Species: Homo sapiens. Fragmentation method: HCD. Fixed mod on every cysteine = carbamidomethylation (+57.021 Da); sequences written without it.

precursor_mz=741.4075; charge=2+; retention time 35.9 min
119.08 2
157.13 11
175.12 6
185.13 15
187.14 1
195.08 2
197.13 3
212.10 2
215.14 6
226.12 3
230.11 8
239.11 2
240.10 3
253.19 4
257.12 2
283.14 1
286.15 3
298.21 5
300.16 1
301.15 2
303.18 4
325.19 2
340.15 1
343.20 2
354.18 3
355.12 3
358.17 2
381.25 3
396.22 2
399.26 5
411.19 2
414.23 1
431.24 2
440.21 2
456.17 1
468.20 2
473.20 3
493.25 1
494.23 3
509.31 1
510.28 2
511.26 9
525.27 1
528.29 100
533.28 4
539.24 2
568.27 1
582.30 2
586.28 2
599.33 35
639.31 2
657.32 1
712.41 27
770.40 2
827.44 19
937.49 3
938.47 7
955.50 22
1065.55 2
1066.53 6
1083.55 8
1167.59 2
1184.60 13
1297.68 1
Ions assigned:
- y4, 528.29
- y5, 599.33
- y6, 712.41
- y8, 955.50
- y7, 827.44
- b2, 185.13
- y10, 1184.60
- a2, 157.13
- y4-17, 511.26
- int. TQ, 230.11
- y9, 1083.55
- y8-17, 938.47
- y1, 175.12
- int. IT, 215.14
- y9-17, 1066.53
- b3, 298.21
- b4, 399.26
- y2, 303.18
- y9-18^2, 533.28
- int. PQ, 226.12
- b4-18, 381.25
- int. TQQD, 473.20
- int. PQQ, 354.18
- int. IT-18, 197.13
- y2-17, 286.15
- int. TQQ, 358.17
- y5-17, 582.30
- int. ITQ-18, 325.19
- y9-18, 1065.55
- int. TQ-18, 212.10
- int. QQ, 257.12
- y3, 431.24
- int. ITQ, 343.20
- b7, 770.40
- y4-18, 510.28
- y11, 1297.68
- int. DLA, 300.16
- b5-18, 509.31
- int. IT-28, 187.14
Hits:
1. ALITQQDLAPQQR [99%]
Monoisotopic mass: 1480.7998 Da; Explained intensity: 88%; Backbone bonds with an ion: 11 of 12; Protein match: Tumor necrosis factor receptor superfamily member 10B (TNFRSF10B, O14763); Position in protein: 54-66; Measured neutral mass: 1480.800 Da